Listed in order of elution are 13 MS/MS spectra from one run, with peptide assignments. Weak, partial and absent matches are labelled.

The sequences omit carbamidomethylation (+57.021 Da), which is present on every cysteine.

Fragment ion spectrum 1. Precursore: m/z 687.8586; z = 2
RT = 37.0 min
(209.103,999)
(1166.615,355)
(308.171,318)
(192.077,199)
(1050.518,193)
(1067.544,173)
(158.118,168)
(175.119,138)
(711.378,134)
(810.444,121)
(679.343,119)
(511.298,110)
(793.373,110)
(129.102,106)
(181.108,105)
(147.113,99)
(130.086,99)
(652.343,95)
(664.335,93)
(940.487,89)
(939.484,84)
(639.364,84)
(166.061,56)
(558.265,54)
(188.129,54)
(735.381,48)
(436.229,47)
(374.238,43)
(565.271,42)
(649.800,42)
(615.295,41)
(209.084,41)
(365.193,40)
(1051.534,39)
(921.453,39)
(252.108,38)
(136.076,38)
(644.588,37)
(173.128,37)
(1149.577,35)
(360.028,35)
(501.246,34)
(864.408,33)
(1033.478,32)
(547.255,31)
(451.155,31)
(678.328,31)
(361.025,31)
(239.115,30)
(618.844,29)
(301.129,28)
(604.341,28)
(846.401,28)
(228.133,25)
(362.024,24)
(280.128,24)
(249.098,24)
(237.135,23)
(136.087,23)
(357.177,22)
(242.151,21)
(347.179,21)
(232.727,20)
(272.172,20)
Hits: {"AHVQEVAQ(deam)HNLK": "99%"}
PTMs: deamidation on Q8 | Elemental formula: C59H95N19O19 | Explained intensity: 71%
Explained peaks: y1+ = 147.11 | y3+ = 374.24 | y4+ = 511.30 | y6+ = 711.38 | y7+ = 810.44 | y8+ = 939.48 | y9+ = 1067.54 | y10+ = 1166.62 | y11++ = 652.34 | b2+ = 209.10 | b3+ = 308.17 | b4+ = 436.23 | b5+ = 565.27 | b6+ = 664.34 | b7+ = 735.38 | b8+ = 864.41 | b9++ = 501.25 | b10++ = 558.27 | y1-H2O+ = 129.10 | y1-NH3+ = 130.09 | y9-NH3+ = 1050.52 | y10-NH3+ = 1149.58 | b5-H2O+ = 547.26 | b8-H2O+ = 846.40 | a2+ = 181.11 | precursor-NH3++ = 679.34 | internal VQ = 228.13 | internal HV = 237.14 | internal HN = 252.11 | internal VQE = 357.18 | internal HVQ = 365.19 | y8+ isotope = 940.49

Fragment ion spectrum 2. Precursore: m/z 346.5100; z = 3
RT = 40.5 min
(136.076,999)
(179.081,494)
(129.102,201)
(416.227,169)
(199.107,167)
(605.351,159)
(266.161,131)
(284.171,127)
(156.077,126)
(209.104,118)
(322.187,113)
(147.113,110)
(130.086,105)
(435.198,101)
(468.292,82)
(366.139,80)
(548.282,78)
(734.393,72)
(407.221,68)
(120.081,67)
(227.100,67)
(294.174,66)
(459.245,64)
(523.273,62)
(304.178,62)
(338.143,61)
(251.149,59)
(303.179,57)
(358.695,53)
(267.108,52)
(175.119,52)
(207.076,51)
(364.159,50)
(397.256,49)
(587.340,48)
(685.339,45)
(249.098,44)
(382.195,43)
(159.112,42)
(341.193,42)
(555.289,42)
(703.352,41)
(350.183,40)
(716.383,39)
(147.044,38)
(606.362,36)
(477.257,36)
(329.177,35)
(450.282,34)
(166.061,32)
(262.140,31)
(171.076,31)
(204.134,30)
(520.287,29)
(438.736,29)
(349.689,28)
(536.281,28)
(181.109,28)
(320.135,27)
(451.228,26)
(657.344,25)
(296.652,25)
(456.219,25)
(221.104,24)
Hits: {"(carb)-YPEHAIHK": "99%"}
PTMs: carbamylation on the N-terminus | Elemental formula: C47H68N14O13 | Explained intensity: 72%
Explained peaks: y1+ = 147.11 | y2+ = 284.17 | y3+ = 397.26 | y4+ = 468.29 | y5+ = 605.35 | y5++ = 303.18 | y6+ = 734.39 | y7++ = 416.23 | b1+ = 207.08 | y1-H2O+ = 129.10 | y1-NH3+ = 130.09 | y2-H2O+ = 266.16 | y4-H2O+ = 450.28 | y6-H2O+ = 716.38 | y6-H2O++ = 358.70 | y7-H2O++ = 407.22 | a1+ = 179.08 | internal HA-CO = 181.11 | internal HA = 209.10 | internal EH-H2O = 249.10 | internal IH = 251.15 | internal EH = 267.11 | internal EHA-H2O = 320.14 | internal HAI = 322.19 | internal EHA = 338.14 | internal PEH = 364.16 | internal PEHA = 435.20 | internal EHAI = 451.23 | internal HAIH = 459.25 | internal PEHAI = 548.28 | internal PEHAIH = 685.34 | Imm-Y = 136.08

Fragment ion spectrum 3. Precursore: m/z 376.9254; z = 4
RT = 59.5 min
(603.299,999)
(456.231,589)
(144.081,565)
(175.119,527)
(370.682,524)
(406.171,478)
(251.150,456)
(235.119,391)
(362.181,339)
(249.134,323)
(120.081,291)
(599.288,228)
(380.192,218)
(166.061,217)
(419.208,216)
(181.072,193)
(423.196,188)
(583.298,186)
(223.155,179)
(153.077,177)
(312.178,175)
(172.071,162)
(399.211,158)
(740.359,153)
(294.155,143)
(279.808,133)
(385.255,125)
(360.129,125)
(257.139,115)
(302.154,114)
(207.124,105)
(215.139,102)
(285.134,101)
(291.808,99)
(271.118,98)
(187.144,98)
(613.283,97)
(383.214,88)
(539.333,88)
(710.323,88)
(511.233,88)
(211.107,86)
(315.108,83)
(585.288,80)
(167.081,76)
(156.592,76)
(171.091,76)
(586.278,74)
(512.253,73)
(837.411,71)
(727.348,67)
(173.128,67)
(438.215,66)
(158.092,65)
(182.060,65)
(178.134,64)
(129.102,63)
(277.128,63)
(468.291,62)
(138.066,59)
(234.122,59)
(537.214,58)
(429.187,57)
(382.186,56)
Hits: {"(carb)-HLEMNPHFGSHR": "99%"}
PTMs: carbamylation on the N-terminus | Elemental formula: C64H93N23O18S | Explained intensity: 51%
Explained peaks: y1+ = 175.12 | y2+ = 312.18 | y2++ = 156.59 | y3+ = 399.21 | y4+ = 456.23 | y5+ = 603.30 | y5++ = 302.15 | y6+ = 740.36 | y6++ = 370.68 | y7+ = 837.41 | y7++ = 419.21 | y7+++ = 279.81 | b1+ = 181.07 | b2+ = 294.16 | b3+ = 423.20 | y1-NH3+ = 158.09 | y3-NH3+ = 382.19 | y5-H2O+ = 585.29 | y5-NH3+ = 586.28 | a1+ = 153.08 | internal PH-CO = 207.12 | internal PH = 235.12 | internal HF-CO = 257.14 | internal HF = 285.13 | internal HFGS = 429.19 | Imm-F = 120.08

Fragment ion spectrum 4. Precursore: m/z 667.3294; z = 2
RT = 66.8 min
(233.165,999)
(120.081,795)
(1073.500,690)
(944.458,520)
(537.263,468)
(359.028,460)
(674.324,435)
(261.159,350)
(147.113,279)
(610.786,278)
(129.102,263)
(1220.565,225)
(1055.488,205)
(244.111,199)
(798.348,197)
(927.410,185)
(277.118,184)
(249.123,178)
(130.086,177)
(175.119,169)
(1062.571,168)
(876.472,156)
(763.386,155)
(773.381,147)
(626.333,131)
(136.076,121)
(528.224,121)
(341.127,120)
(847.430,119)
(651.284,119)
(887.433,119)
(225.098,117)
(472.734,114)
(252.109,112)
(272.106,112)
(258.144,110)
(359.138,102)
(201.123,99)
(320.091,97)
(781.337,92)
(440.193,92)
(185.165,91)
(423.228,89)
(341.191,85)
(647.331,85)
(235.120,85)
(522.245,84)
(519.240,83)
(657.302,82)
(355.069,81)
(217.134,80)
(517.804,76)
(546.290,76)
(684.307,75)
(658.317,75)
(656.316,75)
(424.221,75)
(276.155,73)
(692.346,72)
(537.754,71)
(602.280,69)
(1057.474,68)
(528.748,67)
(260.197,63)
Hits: {"IFQ(deam)GNVHNFEK": "99%"}
PTMs: deamidation on Q3 | Elemental formula: C61H88N16O18 | Explained intensity: 60%
Explained peaks: y1+ = 147.11 | y2+ = 276.16 | y3+ = 423.23 | y4+ = 537.26 | y5+ = 674.32 | y7+ = 887.43 | y8+ = 944.46 | y8++ = 472.73 | y9+ = 1073.50 | y10+ = 1220.57 | y10++ = 610.79 | b2+ = 261.16 | y1-H2O+ = 129.10 | y1-NH3+ = 130.09 | y2-H2O+ = 258.14 | y5-H2O+ = 656.32 | y5-NH3+ = 657.30 | y9-H2O+ = 1055.49 | y10-NH3++ = 602.28 | a2+ = 233.17 | precursor-H2O++ = 658.32 | internal FQ(deam)-CO = 249.12 | internal HN = 252.11 | internal FQ(deam) = 277.12 | Imm-F = 120.08

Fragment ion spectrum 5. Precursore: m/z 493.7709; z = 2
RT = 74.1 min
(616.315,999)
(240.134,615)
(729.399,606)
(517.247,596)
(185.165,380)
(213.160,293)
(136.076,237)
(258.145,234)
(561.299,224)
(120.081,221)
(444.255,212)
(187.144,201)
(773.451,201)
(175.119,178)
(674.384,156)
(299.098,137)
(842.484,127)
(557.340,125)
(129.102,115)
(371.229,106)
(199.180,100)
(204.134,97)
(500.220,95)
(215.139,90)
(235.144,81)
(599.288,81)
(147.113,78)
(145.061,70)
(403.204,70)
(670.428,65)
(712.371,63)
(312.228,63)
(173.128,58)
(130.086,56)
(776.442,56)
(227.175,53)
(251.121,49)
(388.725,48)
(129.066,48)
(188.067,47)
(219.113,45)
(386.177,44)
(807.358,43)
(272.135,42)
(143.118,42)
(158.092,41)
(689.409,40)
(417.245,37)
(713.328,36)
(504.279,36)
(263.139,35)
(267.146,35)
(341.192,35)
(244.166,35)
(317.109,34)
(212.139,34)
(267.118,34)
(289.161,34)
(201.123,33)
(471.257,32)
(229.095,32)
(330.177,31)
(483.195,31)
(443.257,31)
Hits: {"(carb)-TLLVNNNR": "99%"}
PTMs: carbamylation on the N-terminus | Elemental formula: C40H71N15O14 | Explained intensity: 59%
Explained peaks: y1+ = 175.12 | y2+ = 289.16 | y3+ = 403.20 | y4+ = 517.25 | y5+ = 616.32 | y6+ = 729.40 | y7+ = 842.48 | b1+ = 145.06 | b2+ = 258.15 | b3+ = 371.23 | y1-NH3+ = 158.09 | y2-NH3+ = 272.14 | y3-NH3+ = 386.18 | y4-NH3+ = 500.22 | y5-NH3+ = 599.29 | y6-NH3+ = 712.37 | b2-H2O+ = 240.13 | internal LV-CO = 185.17 | internal LL-CO = 199.18 | internal LV = 213.16 | internal LL = 227.18 | internal NN = 229.10

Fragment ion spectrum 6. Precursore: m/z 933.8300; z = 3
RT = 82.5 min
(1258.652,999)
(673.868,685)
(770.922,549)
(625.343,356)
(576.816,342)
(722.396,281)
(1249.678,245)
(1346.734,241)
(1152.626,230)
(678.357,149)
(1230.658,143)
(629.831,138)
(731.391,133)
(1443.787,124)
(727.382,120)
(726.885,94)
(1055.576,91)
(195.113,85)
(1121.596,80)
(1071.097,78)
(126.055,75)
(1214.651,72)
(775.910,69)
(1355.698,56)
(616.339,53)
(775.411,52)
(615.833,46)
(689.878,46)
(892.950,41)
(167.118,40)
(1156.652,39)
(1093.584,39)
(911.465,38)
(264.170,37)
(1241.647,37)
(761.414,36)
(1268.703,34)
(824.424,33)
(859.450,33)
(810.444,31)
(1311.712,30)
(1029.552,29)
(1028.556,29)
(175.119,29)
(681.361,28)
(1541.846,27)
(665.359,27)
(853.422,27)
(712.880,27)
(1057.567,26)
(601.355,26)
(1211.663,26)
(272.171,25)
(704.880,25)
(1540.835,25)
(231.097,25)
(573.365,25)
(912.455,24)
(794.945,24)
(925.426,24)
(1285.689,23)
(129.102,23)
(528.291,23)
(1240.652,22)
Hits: {"TEEQGIPRPLHPPPPPPVQPPQHPR with an M+1 precursor": "90%"}
PTMs: none | Elemental formula: C127H196N38O34 | Explained intensity: 86%
Explained peaks: y1+ = 175.12 | y2+ = 272.17 | y6+ = 731.39 | y7+ = 859.45 | y9+ = 1055.58 | y9++ = 528.29 | y10+ = 1152.63 | y10++ = 576.82 | y11+ = 1249.68 | y11++ = 625.34 | y12+ = 1346.73 | y12++ = 673.87 | y13+ = 1443.79 | y13++ = 722.40 | y14+ = 1540.84 | y14++ = 770.92 | y19++ = 1071.10 | b2+ = 231.10 | b8+ = 911.47 | b10+ = 1121.60 | b11+ = 1258.65 | b11++ = 629.83 | b12+ = 1355.70 | b12++ = 678.36 | b13++ = 726.89 | b14++ = 775.41 | y12-NH3++ = 665.36 | y22-NH3++ = 1211.66 | b11-H2O+ = 1240.65 | a11+ = 1230.66 | internal PP-CO = 167.12 | internal PP = 195.11 | internal PRPLH = 601.36 | b13++ isotope = 727.38 | b14++ isotope = 775.91 | b11-H2O+ isotope = 1241.65 | y14+ isotope = 1541.85

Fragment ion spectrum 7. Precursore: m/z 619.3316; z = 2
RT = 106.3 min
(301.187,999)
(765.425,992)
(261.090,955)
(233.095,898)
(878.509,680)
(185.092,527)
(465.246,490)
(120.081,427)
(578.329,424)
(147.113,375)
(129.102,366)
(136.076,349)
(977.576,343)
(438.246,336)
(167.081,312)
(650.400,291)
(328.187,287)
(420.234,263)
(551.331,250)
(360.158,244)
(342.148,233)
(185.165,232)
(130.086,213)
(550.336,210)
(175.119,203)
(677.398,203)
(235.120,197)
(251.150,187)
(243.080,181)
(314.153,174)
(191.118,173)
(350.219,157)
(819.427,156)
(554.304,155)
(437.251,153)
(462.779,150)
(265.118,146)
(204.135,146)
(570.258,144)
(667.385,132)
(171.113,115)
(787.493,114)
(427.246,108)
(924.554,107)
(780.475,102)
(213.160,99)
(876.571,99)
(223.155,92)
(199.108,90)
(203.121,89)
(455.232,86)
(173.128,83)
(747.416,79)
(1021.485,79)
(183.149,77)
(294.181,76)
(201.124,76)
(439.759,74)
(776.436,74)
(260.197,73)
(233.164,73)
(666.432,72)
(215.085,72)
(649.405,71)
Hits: {"Q(deam)MVIDVLHPGK": "99%"}
PTMs: deamidation on Q1 | Elemental formula: C55H92N14O16S | Explained intensity: 64%
Explained peaks: y1+ = 147.11 | y2+ = 204.14 | y3+ = 301.19 | y4+ = 438.25 | y5+ = 551.33 | y6+ = 650.40 | y7+ = 765.43 | y8+ = 878.51 | y8++ = 439.76 | y9+ = 977.58 | b2+ = 261.09 | b3+ = 360.16 | y1-H2O+ = 129.10 | y1-NH3+ = 130.09 | y4-H2O+ = 420.23 | y7-H2O+ = 747.42 | b2-H2O+ = 243.08 | b3-H2O+ = 342.15 | b4-H2O+ = 455.23 | b5-H2O+ = 570.26 | a2+ = 233.10 | internal VI-CO = 185.17 | internal VI = 213.16 | internal LH-CO = 223.16 | internal HP = 235.12 | internal LH = 251.15 | internal VID = 328.19 | internal VLH = 350.22 | internal DVLH = 465.25

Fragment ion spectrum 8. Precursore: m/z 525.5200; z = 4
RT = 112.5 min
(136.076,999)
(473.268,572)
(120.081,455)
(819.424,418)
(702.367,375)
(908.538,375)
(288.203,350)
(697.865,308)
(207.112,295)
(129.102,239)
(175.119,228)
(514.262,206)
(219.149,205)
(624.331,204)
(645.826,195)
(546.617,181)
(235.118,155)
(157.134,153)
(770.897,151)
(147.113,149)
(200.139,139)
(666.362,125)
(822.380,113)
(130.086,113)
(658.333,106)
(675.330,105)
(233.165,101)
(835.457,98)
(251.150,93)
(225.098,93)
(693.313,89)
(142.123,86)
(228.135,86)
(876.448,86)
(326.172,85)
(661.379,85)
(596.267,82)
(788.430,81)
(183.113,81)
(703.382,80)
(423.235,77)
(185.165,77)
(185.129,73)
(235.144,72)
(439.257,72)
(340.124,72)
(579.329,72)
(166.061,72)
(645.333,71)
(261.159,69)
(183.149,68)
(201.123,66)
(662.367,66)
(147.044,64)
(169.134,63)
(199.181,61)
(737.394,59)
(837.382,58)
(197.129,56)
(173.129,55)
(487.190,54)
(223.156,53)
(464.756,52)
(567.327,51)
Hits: {"YAINPHLTEDQRFPQ(deam)LR": "80%", "YAINPHLTEDQ(deam)RFPQLR": "20%"}
Positional isomers that this scan does not fully resolve.
Explained peaks (first sequence): y1+ = 175.12 | y2+ = 288.20 | y7++ = 473.27 | y10++ = 645.83 | y11++ = 702.37 | y12++ = 770.90 | y12+++ = 514.26 | y13++ = 819.42 | y13+++ = 546.62 | y14++ = 876.45 | y7-NH3++ = 464.76 | a2+ = 207.11 | internal AI-CO = 157.13 | internal AI = 185.13 | internal IN-CO = 200.14 | internal HL-CO = 223.16 | internal IN = 228.14 | internal PH = 235.12 | internal HL = 251.15 | Imm-F = 120.08 | Imm-Y = 136.08

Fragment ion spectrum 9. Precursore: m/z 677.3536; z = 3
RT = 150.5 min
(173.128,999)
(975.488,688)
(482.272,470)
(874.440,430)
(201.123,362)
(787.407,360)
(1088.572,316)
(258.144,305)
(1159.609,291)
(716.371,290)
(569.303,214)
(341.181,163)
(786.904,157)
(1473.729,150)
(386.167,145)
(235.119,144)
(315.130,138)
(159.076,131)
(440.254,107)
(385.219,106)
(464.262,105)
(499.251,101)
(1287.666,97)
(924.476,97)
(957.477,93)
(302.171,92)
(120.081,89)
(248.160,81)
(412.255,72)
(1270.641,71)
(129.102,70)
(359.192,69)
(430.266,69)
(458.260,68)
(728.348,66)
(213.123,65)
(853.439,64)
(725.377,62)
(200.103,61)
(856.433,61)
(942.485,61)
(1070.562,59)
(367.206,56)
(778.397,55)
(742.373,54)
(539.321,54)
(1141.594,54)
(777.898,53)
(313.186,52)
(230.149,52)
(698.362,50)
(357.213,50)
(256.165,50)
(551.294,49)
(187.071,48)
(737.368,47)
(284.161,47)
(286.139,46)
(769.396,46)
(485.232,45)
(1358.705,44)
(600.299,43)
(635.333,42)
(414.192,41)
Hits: {"SLTGVVN(deam)AQALTSAFSPHTK": "98%"}
PTMs: deamidation on N7 | Elemental formula: C89H144N24O30 | Explained intensity: 94%
Explained peaks: y2+ = 248.16 | y3+ = 385.22 | y4+ = 482.27 | y5+ = 569.30 | y6+ = 716.37 | y7+ = 787.41 | y8+ = 874.44 | y9+ = 975.49 | y10+ = 1088.57 | y11+ = 1159.61 | y12+ = 1287.67 | y13+ = 1358.71 | y14+ = 1473.73 | y14++ = 737.37 | y15++ = 786.90 | b2+ = 201.12 | b3+ = 302.17 | b4+ = 359.19 | b5+ = 458.26 | b10+ = 942.49 | y1-H2O+ = 129.10 | y2-H2O+ = 230.15 | y3-H2O+ = 367.21 | y4-H2O+ = 464.26 | y5-H2O+ = 551.29 | y6-H2O+ = 698.36 | y7-H2O+ = 769.40 | y8-H2O+ = 856.43 | y9-H2O+ = 957.48 | y10-H2O+ = 1070.56 | y11-H2O+ = 1141.59 | y12-NH3+ = 1270.64 | y12-H2O++ = 635.33 | y15-H2O++ = 777.90 | y15-NH3++ = 778.40 | b3-H2O+ = 284.16 | b4-H2O+ = 341.18 | b5-H2O+ = 440.25 | b6-H2O+ = 539.32 | b8-H2O+ = 725.38 | b9-H2O+ = 853.44 | b10-H2O+ = 924.48 | a2+ = 173.13 | a5+ = 430.27 | internal TG = 159.08 | internal N(deam)A = 187.07 | internal AQ = 200.10 | internal PH = 235.12 | internal GVV = 256.17 | internal TGV = 258.14 | internal VN(deam)A = 286.14 | internal QAL = 313.19 | internal N(deam)AQ = 315.13 | internal TGVV = 357.21 | internal N(deam)AQA = 386.17 | Imm-F = 120.08

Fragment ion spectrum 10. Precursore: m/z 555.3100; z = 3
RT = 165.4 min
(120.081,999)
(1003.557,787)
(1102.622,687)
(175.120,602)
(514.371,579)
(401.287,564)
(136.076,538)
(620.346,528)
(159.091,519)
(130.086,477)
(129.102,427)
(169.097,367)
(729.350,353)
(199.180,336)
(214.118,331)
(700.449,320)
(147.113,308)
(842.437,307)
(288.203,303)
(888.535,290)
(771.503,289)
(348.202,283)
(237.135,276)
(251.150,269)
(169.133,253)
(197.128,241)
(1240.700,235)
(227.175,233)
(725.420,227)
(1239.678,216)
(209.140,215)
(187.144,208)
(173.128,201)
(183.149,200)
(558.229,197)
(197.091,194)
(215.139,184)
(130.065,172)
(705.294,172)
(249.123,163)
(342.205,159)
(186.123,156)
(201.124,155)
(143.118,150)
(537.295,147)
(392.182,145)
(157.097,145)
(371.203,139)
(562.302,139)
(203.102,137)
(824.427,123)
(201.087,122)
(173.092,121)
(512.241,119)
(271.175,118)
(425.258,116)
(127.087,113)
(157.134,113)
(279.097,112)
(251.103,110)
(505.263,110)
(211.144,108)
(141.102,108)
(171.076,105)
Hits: {"VN(deam)PLHVDSTWLLLR": "60%", "VNPLHVDSTWLLLR with an M+1 precursor": "35%"}
The extra dalton could be deamidation or an isotope peak.
Explained peaks (first sequence): y1+ = 175.12 | y2+ = 288.20 | y3+ = 401.29 | y4+ = 514.37 | y5+ = 700.45 | y7+ = 888.54 | y8+ = 1003.56 | y9+ = 1102.62 | y10+ = 1239.68 | y10++ = 620.35 | y12++ = 725.42 | b5+ = 562.30 | y2-NH3+ = 271.18 | b2-H2O+ = 197.09 | internal PLH = 348.20 | Imm-W = 159.09

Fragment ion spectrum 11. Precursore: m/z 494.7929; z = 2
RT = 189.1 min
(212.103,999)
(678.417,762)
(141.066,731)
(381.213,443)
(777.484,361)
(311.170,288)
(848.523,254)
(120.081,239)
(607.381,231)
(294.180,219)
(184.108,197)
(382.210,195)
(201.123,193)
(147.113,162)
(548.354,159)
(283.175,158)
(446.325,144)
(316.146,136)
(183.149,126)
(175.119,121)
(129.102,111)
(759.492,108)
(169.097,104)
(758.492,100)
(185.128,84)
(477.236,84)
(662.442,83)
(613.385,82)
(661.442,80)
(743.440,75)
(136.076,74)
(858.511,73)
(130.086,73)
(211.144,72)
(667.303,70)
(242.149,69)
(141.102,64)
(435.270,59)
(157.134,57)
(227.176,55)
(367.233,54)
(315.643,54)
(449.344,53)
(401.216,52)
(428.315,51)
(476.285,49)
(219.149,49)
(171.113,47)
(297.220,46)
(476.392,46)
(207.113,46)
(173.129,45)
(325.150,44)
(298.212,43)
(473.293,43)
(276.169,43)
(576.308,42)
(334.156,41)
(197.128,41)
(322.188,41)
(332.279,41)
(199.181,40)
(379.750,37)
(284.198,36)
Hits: {"(carb)-PAVAILSFK": "99%"}
PTMs: carbamylation on the N-terminus | Elemental formula: C47H77N11O12 | Explained intensity: 70%
Explained peaks: y1+ = 147.11 | y2+ = 294.18 | y3+ = 381.21 | y5+ = 607.38 | y6+ = 678.42 | y7+ = 777.48 | y8+ = 848.52 | b1+ = 141.07 | b2+ = 212.10 | b3+ = 311.17 | b4+ = 382.21 | y1-H2O+ = 129.10 | y1-NH3+ = 130.09 | y2-H2O+ = 276.17 | y4-H2O+ = 476.29 | a2+ = 184.11 | a3+ = 283.18 | internal AI-CO = 157.13 | internal AV = 171.11 | internal LS-CO = 173.13 | internal AI = 185.13 | internal IL-CO = 199.18 | internal LS = 201.12 | internal IL = 227.18 | internal AVA = 242.15 | internal VAI = 284.20 | internal AIL = 298.21 | Imm-F = 120.08

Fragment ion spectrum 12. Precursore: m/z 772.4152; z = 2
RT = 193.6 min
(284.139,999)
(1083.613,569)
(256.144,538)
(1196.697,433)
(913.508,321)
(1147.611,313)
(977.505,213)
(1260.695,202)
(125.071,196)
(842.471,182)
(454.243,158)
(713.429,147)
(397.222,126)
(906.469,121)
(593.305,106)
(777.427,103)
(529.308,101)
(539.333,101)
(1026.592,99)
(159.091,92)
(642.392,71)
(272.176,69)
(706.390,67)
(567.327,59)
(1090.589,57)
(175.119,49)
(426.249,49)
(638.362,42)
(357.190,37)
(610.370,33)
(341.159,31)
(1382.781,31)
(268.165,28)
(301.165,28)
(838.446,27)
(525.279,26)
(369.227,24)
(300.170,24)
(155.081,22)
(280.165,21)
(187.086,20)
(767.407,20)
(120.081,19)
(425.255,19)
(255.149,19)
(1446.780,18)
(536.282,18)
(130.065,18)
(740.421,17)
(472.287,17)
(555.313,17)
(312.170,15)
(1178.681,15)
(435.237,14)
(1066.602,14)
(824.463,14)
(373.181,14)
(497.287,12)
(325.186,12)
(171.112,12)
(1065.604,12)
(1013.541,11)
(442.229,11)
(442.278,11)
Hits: {"PWIGLAEALGTLM(ox)R": "99%"}
PTMs: oxidation on M13 | Elemental formula: C70H114N18O19S | Explained intensity: 90%
Explained peaks: y1+ = 175.12 | y3+ = 435.24 | y4+ = 536.28 | y5+ = 593.31 | y6+ = 706.39 | y7+ = 777.43 | y8+ = 906.47 | y9+ = 977.51 | y10+ = 1090.59 | y11+ = 1147.61 | y12+ = 1260.70 | y13+ = 1446.78 | b2+ = 284.14 | b3+ = 397.22 | b4+ = 454.24 | b5+ = 567.33 | b6+ = 638.36 | b7+ = 767.41 | b8+ = 838.45 | y4-CH4SO+ = 472.29 | y5-CH4SO+ = 529.31 | y6-CH4SO+ = 642.39 | y7-CH4SO+ = 713.43 | y8-CH4SO+ = 842.47 | y9-CH4SO+ = 913.51 | y10-CH4SO+ = 1026.59 | y11-CH4SO+ = 1083.61 | y12-CH4SO+ = 1196.70 | y13-CH4SO+ = 1382.78 | a2+ = 256.14 | a3+ = 369.23 | a4+ = 426.25 | a5+ = 539.33 | a6+ = 610.37 | precursor-CH4SO++ = 740.42 | internal IG = 171.11 | internal WI-CO = 272.18 | internal WI = 300.17 | internal WIG = 357.19 | Imm-W = 159.09

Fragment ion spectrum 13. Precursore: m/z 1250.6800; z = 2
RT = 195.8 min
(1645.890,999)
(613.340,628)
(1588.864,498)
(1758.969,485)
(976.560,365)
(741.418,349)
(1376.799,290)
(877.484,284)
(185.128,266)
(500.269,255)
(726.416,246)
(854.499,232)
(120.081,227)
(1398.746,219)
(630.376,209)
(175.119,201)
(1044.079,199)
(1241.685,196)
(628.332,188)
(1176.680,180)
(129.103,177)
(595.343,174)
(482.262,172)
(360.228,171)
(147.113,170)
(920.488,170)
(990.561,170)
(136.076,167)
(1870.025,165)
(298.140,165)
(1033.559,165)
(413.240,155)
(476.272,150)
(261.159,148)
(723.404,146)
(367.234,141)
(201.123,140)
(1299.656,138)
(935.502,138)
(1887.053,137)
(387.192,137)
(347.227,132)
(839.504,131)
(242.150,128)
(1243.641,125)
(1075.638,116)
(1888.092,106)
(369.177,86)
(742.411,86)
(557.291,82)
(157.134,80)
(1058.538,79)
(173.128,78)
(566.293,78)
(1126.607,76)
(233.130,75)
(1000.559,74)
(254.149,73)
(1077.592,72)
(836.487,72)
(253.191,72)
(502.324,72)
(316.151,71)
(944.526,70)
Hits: {"ALLDSLQLGPDSLTVHLIHEVTK with an M+1 precursor": "90%"}
PTMs: none | Elemental formula: C112H187N29O35 | Explained intensity: 69%
Explained peaks: y1+ = 147.11 | y3+ = 347.23 | y4+ = 476.27 | y5+ = 613.34 | y6+ = 726.42 | y7+ = 839.50 | y8+ = 976.56 | y9+ = 1075.64 | y10+ = 1176.68 | y12+ = 1376.80 | y14+ = 1588.86 | y15+ = 1645.89 | y16+ = 1758.97 | y18++ = 1000.56 | y19++ = 1044.08 | b2+ = 185.13 | b4+ = 413.24 | b5+ = 500.27 | b7+ = 741.42 | b8+ = 854.50 | b18+ = 1887.05 | b21++ = 1126.61 | y1-H2O+ = 129.10 | b5-H2O+ = 482.26 | b6-H2O+ = 595.34 | b7-H2O+ = 723.40 | b8-H2O+ = 836.49 | b10-H2O+ = 990.56 | b18-NH3+ = 1870.03 | b18-NH3++ = 935.50 | a2+ = 157.13 | precursor-NH3++ = 1241.69 | internal SL-CO = 173.13 | internal SL = 201.12 | internal LQ = 242.15 | internal LDS-H2O = 298.14 | internal LDS = 316.15

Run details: Sample source (organism): Homo sapiens. Sample details: run type: fraction series; strain: HEK293; material: cells; dose: 250 µg peptide; fraction: 06. For digestion, trypsin was used. Fragmentation mode: HCD.